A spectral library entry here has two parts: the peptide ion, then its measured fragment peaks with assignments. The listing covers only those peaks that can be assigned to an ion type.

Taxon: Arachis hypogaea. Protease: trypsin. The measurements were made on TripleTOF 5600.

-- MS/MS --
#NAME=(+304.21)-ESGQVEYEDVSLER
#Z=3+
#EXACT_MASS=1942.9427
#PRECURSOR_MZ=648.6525
#peak_mz,Intensity,label
706.365,999,b4
136.075,699,immonium Y
434.255,651,b1
603.352,576,y5
718.380,554,y6
1010.468,491,y8
504.276,447,y4
175.117,358,y1
934.475,217,b6
1139.533,206,y9
805.435,184,b5
847.409,144,y7
521.294,130,b2
305.215,125,whole tag
Certainty: 0.99

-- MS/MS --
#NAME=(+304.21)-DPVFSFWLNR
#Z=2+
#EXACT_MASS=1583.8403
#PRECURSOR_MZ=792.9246
#peak_mz,Intensity,label
1584.839,999,p
1165.625,977,y9
420.236,875,b1
175.117,68,y1
822.422,56,y6
159.092,39,immonium W
588.322,39,y4
616.361,39,b3
969.482,36,y7
Certainty: 0.99

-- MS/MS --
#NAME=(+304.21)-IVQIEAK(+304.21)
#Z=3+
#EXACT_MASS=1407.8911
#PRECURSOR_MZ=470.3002
#peak_mz,Intensity,label
418.291,999,b1
451.314,543,y1
517.365,543,b2
305.211,423,whole tag
522.360,358,y2
645.415,351,b3
651.404,174,y3
390.305,112,a1
489.362,112,a2
Certainty: 0.85

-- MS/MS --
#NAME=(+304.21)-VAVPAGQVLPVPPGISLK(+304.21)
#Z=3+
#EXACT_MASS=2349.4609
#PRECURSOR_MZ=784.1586
#peak_mz,Intensity,label
574.383,999,b3
475.312,474,b2
927.560,473,b7
404.281,354,b1
1015.642,281,y7
354.178,220,internal PAGQ
451.313,212,y1
1026.610,174,b8
651.427,112,y3
546.386,101,a3
821.534,89,y5
141.100,89,internal PA-28
169.095,86,internal PA
1139.722,85,b9
742.463,84,b5
1211.778,77,y9
155.081,69,internal PG
918.593,69,y6
564.401,67,y2
Certainty: 0.99

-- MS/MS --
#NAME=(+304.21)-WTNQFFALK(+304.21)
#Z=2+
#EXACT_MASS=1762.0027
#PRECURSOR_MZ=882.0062
#peak_mz,Intensity,label
1763.011,999,p
451.327,73,y1
491.293,66,b1
1312.723,49,b8
782.514,44,y4
834.443,39,b4
564.398,37,y2
635.441,36,y3
1272.724,33,y8
463.293,32,a1
964.486,25,b5-17
706.381,23,b3
159.094,22,immonium W
Certainty: 0.99